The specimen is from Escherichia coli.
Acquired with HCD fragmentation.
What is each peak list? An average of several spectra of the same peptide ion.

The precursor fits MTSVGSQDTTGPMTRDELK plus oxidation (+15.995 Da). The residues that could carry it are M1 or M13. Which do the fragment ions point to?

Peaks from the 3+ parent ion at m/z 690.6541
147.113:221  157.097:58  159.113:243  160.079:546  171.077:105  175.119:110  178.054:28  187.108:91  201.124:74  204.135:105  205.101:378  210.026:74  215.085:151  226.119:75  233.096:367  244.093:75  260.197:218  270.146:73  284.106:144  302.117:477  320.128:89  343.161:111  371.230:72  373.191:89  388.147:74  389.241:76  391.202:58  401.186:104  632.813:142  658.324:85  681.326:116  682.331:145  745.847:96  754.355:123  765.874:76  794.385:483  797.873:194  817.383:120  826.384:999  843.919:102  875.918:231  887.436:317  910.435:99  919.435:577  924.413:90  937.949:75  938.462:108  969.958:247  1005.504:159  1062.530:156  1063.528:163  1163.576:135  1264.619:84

Localized to M13: MTSVGSQDTTGPM[Oxidation]TRDELK. b2 at 233.096, y15++ at 826.384 and y17++ at 919.435 will fit M13 but will not fit M1.

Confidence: 99%
Matched peaks:
* 826.384 = y15++
* 919.435 = y17++
* 794.385 = y15-CH4SO++
* 302.117 = b3-H2O
* 205.101 = a2
* 233.096 = b2
* 887.436 = y17-CH4SO++
* 969.958 = y18++
* 159.113 = int SV-CO
* 875.918 = y16++
* 147.113 = y1
* 260.197 = y2
* 797.873 = y14++
* 1063.528 = y9 iso1
* 1005.504 = y8
* 1062.530 = y9
* 215.085 = b2-H2O
* 632.813 = y11++
* 1163.576 = y10
* 754.355 = y13++
* 817.383 = y15-H2O++
* 681.326 = y12-H2O++
* 938.462 = y18-CH4SO++ iso1
* 401.186 = b4-H2O
* 843.919 = y16-CH4SO++
* 910.435 = y17-H2O++
* 745.847 = y13-NH3++
* 187.108 = int SV
* 320.128 = b3
* 1264.619 = y11
* 389.241 = y3
* 765.874 = y14-CH4SO++
* 244.093 = int QD
* 937.949 = y18-CH4SO++
* 388.147 = int GSQD
* 371.230 = y3-H2O
* 157.097 = int VG